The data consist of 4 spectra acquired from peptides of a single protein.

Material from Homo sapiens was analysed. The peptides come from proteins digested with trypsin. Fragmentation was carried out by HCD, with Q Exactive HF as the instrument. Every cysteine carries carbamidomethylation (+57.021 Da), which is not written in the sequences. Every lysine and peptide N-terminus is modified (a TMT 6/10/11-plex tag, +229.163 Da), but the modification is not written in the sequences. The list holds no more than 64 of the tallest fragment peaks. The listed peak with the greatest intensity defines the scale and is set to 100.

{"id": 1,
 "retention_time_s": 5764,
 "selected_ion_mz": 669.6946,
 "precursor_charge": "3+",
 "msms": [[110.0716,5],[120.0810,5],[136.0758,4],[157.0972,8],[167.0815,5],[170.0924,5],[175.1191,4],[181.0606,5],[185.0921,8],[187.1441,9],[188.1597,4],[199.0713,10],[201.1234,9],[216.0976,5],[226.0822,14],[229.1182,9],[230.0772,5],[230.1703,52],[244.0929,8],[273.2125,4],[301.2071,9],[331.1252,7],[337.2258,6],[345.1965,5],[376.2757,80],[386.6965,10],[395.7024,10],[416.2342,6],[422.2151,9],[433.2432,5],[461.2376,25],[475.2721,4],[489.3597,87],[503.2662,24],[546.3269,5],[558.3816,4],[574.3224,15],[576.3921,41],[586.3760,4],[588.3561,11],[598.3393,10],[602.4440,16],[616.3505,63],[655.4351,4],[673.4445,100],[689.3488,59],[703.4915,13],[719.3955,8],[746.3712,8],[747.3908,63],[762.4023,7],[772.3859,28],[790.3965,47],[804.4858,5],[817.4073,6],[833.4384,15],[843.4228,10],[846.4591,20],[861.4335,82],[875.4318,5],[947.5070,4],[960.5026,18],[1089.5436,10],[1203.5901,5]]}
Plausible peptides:
* ACLDTAVENMPSLK: 0.99
Peak annotations:
mz,ion
376.28,y1
489.36,y2
576.39,y3
673.44,y4
337.23,y4++
804.49,y5
301.21,b1
461.24,b2
574.32,b3
689.35,b4
790.40,b5
861.43,b6
960.50,b7
1089.54,b8
1203.59,b9
558.38,y3-H2O
655.44,y4-H2O
772.39,b5-H2O
843.42,b6-H2O
273.21,a1
433.24,a2
546.33,a3
762.40,a5
833.44,a6
157.10,internal PS-CO
167.08,internal PS-H2O
185.09,internal PS
201.12,internal SL
216.10,internal EN-CO
226.08,internal EN-H2O
229.12,internal LD
244.09,internal EN
230.17,intact tag
Further peaks fit a co-eluting peptide: DASLMVTNDGATILK, 3+, precursor 669.71. Ions: b2 416.23, b3 503.27, y3 602.44, b4 616.35, y4 703.49, b5 747.39, b6 846.46, b7 947.51

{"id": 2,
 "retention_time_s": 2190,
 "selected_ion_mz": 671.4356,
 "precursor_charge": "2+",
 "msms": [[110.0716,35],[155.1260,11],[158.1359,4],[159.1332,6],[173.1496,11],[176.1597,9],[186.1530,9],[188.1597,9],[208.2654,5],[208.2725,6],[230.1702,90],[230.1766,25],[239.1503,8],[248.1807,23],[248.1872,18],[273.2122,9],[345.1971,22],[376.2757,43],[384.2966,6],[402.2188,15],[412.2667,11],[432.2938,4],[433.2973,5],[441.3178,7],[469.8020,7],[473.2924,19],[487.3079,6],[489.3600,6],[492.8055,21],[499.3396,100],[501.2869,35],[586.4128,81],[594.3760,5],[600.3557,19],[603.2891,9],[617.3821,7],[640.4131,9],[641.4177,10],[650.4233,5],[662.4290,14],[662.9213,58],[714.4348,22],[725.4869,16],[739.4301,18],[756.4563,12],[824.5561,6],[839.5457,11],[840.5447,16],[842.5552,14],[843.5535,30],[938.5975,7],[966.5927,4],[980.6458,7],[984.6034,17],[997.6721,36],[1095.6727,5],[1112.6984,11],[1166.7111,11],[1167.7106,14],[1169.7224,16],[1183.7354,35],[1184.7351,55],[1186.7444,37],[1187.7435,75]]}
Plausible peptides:
* DGVVRPLK: 0.99
Peak annotations:
mz,ion
376.28,y1
489.36,y2
586.41,y3
997.67,y7
499.34,y7++
345.20,b1
402.22,b2
501.29,b3
600.36,b4
756.46,b5
966.59,b7
725.49,y4-NH3
824.56,y5-NH3
980.65,y7-NH3
739.43,b5-NH3
473.29,a3
938.60,a7
662.43,precursor-H2O++
662.92,precursor-NH3++
412.27,internal GVVR
230.17,intact tag

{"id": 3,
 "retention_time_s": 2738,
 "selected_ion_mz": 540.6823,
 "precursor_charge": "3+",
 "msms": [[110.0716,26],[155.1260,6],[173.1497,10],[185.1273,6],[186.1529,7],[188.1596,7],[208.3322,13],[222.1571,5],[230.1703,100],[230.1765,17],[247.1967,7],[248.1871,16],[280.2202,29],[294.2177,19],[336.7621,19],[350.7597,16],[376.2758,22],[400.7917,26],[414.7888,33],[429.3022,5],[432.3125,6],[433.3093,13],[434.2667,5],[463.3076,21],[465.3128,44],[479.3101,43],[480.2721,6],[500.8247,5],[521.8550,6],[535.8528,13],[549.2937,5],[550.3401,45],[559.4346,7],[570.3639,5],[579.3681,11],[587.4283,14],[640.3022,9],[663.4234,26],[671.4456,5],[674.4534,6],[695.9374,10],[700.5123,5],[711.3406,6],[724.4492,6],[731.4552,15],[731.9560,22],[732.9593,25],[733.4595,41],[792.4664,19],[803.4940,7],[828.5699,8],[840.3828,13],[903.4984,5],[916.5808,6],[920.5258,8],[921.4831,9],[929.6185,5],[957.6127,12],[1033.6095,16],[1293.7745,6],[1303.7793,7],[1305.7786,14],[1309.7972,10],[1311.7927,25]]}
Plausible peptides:
* KLQELSSK: 0.99
Peak annotations:
mz,ion
376.28,y1
463.31,y2
550.34,y3
663.42,y4
792.47,y5
920.53,y6
1033.61,y7
587.43,b1
294.22,b1++
700.51,b2
350.76,b2++
828.57,b3
414.79,b3++
957.61,b4
479.31,b4++
535.85,b5++
579.37,b6++
903.50,y6-NH3
570.36,b6-H2O++
559.43,a1
929.62,a4
230.17,intact tag

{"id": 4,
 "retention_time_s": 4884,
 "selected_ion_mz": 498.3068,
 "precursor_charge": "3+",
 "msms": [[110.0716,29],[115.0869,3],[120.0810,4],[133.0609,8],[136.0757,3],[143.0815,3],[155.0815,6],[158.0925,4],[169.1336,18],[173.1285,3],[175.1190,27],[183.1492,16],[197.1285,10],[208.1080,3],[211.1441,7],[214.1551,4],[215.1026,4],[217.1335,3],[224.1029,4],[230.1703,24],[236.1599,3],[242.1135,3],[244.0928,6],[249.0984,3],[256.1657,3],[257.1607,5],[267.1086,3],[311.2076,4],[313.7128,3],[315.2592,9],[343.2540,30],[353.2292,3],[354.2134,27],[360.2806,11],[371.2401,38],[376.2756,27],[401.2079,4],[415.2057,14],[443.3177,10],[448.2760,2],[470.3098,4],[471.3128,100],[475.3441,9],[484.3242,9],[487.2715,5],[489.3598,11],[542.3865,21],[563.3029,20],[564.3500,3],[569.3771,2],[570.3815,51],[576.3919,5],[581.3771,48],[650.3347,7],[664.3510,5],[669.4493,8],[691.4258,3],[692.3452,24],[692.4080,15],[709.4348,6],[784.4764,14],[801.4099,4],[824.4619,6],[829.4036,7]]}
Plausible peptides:
* LQVVDQPLPVR: 0.99
Peak annotations:
mz,ion
175.12,y1
371.24,y3
484.32,y4
581.38,y5
709.43,y6
824.46,y7
343.25,b1
471.31,b2
570.38,b3
669.45,b4
784.48,b5
158.09,y1-NH3
257.16,y2-NH3
353.23,y3-H2O
354.21,y3-NH3
564.35,y5-NH3
692.41,y6-NH3
315.26,a1
443.32,a2
542.39,a3
169.13,internal PV-CO
183.15,internal PL-CO
197.13,internal PV
211.14,internal PL
215.10,internal VD
244.09,internal DQ
230.17,intact tag

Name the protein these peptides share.
Fatty acid synthase (FASN, P49327).